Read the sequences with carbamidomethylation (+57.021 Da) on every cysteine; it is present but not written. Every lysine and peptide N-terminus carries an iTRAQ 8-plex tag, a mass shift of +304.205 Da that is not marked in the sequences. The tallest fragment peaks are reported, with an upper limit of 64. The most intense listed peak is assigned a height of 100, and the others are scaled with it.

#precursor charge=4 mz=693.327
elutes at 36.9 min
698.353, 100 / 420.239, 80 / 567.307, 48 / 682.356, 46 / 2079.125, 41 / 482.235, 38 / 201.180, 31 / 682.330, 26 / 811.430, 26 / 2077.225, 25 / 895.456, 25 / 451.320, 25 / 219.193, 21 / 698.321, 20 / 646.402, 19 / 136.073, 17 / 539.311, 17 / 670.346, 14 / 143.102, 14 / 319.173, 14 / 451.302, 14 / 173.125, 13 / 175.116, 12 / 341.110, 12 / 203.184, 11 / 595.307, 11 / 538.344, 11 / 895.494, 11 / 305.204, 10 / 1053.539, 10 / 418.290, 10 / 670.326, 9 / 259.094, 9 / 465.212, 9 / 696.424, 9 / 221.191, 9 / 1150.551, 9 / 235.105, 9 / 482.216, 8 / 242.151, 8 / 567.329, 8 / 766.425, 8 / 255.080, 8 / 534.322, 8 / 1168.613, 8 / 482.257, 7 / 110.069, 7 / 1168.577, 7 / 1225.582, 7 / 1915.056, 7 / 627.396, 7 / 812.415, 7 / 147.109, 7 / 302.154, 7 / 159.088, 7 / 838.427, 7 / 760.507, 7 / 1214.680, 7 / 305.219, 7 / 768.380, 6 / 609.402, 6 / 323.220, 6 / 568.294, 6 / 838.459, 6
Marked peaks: 698.353 b3, 420.239 b1, 567.307 b2, 682.356 y6, 482.235 y4, 811.430 b4, 895.456 y9, 136.073 Y immonium, 539.311 a2, 670.346 a3, 319.173 y3, 175.116 y1, 1053.539 b7, 465.212 y4-NH3, 1150.551 b8-H2O, 242.151 int IQ, 1168.577 b8, 1225.582 y13, 838.427 y8
Interpretation: DFMIQGGDFTEGN[Deamidated]GTGGVSIYGSR
Reliability: 80%
Alternatives: DFMIQGGDFTEGNGTGGVSIYGSR isolated at M+1 5%; none of these 15%
A deamidated peptide is hard to tell from a heavier isotope of the unmodified one.
Measured neutral mass: 2769.279 Da

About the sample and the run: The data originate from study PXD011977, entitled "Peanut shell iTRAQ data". Sampled organism(s): Arachis hypogaea. Sample conditions: run type: fraction series; material: shell; extract: high-pH reversed-phase peptide fraction; itraq channels: mixed treatment conditions. enzyme=trypsin. Acquisition instrument: TripleTOF 5600.